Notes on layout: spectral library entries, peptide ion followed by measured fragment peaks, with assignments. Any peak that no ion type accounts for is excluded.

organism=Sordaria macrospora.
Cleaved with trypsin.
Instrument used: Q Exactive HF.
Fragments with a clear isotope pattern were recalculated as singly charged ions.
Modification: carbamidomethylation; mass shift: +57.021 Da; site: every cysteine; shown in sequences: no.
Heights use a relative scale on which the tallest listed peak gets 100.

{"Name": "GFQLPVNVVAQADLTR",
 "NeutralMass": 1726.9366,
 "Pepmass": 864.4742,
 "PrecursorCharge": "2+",
 "mz": [120.081, 169.134, 175.120, 177.103, 183.150, 197.129, 205.098, 211.145, 214.119, 214.155, 242.150, 276.135, 299.171, 311.172, 313.186, 333.156, 389.252, 410.239, 418.249, 438.272, 446.242, 504.279, 509.310, 575.317, 703.377, 739.384, 774.413, 838.447, 873.482, 972.554, 1086.592, 1185.662, 1265.695, 1282.714, 1395.801, 1505.837],
 "intensity": [4.2, 4.8, 3.2, 13.3, 4.5, 4.0, 15.0, 8.5, 1.2, 3.1, 1.7, 1.4, 1.1, 6.5, 1.2, 40.5, 8.7, 6.2, 1.5, 6.7, 4.6, 2.3, 9.3, 3.9, 4.8, 1.3, 16.4, 1.3, 20.5, 6.8, 15.0, 4.6, 3.0, 100.0, 9.3, 1.2],
 "ann": ["immonium F", "int(PV-CO)", "y1", "a2", "int(LP-CO)", "int(PV)", "b2", "int(LP)", "int(VN)", "int(QL-CO)", "int(QL)", "int(FQ)", "int(VAQ)", "int(PVN)", "int(VNV)", "b3", "y3", "int(PVNV)", "a4", "int(QLPV)", "b4", "y4", "int(PVNVV)", "y5", "y6", "b7-NH3", "y7", "b8-NH3", "y8", "y9", "y10", "y11", "y12-NH3", "y12", "y13", "y14-H2O"]}
Conf.: 99%

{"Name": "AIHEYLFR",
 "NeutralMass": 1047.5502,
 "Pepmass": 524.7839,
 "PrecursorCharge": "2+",
 "mz": [110.072, 120.081, 136.076, 157.134, 158.093, 175.120, 185.129, 304.177, 322.187, 598.334, 727.381, 864.440],
 "intensity": [31.1, 12.6, 20.9, 16.2, 5.1, 28.2, 4.4, 4.8, 14.5, 35.4, 34.5, 100.0],
 "ann": ["immonium H", "immonium F", "immonium Y", "a2", "y1-NH3", "y1", "b2", "b3-H2O", "b3", "y4", "b6", "y6"]}
Conf.: 95%